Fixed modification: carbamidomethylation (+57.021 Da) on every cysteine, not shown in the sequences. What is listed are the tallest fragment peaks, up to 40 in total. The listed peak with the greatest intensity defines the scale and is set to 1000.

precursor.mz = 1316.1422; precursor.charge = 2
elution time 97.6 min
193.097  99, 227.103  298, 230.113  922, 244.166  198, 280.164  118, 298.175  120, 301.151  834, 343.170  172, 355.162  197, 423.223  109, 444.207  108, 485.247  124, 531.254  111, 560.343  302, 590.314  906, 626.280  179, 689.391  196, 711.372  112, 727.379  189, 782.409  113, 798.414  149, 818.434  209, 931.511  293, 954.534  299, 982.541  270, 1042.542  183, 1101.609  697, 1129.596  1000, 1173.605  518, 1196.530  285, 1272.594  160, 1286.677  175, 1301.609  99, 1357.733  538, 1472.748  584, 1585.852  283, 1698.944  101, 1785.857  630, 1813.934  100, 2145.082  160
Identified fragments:
* 560.34 = y5
* 689.39 = y6
* 818.43 = y7
* 931.51 = y8
* 1173.61 = y10
* 1286.68 = y11
* 1357.73 = y12
* 1472.75 = y13
* 1585.85 = y14
* 1698.94 = y15
* 1813.93 = y16
* 2145.08 = y19
* 230.11 = b2
* 301.15 = b3
* 1042.54 = y9-NH3
Possible identities:
1. TQAWSDEDLLDALNQLEEGLKDK (very high)
Molecular formula: C113H179N29O43
Calculated mass: 2630.2712 Da
Explained intensity: 44%
Bond coverage: 14 of 22
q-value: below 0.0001
Stretches of unproven order: T1-Q2, S5-E7, N14-Q15, G19-K23

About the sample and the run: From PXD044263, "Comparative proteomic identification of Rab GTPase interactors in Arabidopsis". Sample organism: Arabidopsis thaliana. The sample: strain: Col-0; material: roots; treatment: naphthyl acetic acid; dose: 5 µM; time: 3 days after treatment (17 days growth); medium: 0.3x Murashige and Skoog, 1% sucrose, liquid; extract: anti-GFP co-immunoprecipitation of crosslinked microsomes. Proteins were digested with trypsin. For these measurements the instrument was Q Exactive.